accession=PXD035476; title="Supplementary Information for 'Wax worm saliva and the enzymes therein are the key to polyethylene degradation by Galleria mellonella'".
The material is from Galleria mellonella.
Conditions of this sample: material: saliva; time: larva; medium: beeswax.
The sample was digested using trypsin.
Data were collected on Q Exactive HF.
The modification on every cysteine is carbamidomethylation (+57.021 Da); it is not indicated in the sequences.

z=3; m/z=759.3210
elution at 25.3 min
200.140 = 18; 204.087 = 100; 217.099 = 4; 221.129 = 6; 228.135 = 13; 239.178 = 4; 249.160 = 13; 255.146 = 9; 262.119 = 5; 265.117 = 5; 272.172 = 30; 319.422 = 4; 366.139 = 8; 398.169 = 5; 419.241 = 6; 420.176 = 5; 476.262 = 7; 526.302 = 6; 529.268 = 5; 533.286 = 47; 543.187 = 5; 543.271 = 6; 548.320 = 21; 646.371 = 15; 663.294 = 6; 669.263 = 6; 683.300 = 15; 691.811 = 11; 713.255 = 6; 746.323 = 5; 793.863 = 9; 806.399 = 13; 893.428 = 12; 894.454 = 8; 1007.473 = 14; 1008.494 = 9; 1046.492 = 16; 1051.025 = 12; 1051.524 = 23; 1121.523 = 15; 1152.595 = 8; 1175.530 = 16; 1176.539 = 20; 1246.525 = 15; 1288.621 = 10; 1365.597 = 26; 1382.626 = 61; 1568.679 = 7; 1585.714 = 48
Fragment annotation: no assignments
Sequences that fit: unidentified